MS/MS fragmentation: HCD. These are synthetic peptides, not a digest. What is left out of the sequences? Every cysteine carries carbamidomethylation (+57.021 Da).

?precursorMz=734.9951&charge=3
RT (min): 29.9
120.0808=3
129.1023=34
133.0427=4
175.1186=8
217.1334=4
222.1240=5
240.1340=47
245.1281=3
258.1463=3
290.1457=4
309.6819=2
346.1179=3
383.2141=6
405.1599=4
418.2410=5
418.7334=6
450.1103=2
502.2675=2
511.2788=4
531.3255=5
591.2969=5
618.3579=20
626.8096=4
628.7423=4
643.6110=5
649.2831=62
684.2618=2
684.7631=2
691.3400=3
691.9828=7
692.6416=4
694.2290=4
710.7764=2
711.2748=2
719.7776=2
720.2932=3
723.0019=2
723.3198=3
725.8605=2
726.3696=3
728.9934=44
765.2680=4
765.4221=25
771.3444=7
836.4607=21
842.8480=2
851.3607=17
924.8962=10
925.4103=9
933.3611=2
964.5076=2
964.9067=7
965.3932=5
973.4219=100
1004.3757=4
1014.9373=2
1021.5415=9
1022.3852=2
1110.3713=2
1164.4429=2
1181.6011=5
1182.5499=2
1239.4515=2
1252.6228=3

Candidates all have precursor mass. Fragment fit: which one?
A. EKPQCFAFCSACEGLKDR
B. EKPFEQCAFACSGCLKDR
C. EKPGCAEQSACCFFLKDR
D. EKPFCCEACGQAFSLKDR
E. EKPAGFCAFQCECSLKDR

EKPFCCEACGQAFSLKDR, candidate D.

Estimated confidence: very high
Fragment ions:
- 120.08: imm F
- 133.04: imm C(cam)
- 175.12: y1+
- 217.13: internal-PF-CO
- 240.13: b2-H2O+
- 245.13: internal-PF
- 258.15: b2+
- 290.15: y2+
- 309.68: y5++
- 346.12: internal-CGQ
- 383.21: y6++
- 405.16: internal-PFC
- 418.24: y3+
- 418.73: y7++
- 450.11: internal-CCE
- 502.27: b4+
- 511.28: y9++
- 531.33: y4+
- 591.30: y10++
- 618.36: y5+
- 626.81: y11++
- 649.28: y16+++
- 684.26: b11++
- 684.76: b11++ M+1
- 691.34: y12++
- 691.98: y17+++
- 694.23: internal-PFCCE
- 710.78: b12-H2O++
- 711.27: b12-NH3++
- 719.78: b12++
- 728.99: prec-H2O+++
- 765.27: internal-PFCCEA
- 765.42: y6+
- 771.34: y13++
- 836.46: y7+
- 842.85: y14-NH3++
- 851.36: y14++
- 924.90: y15++
- 933.36: b7-H2O+
- 964.51: y8+
- 964.91: y16-NH3++
- 973.42: y16++
- 1014.94: b17++
- 1021.54: y9+
- 1164.44: b9-H2O+
- 1239.45: b10+
- 1252.62: y11+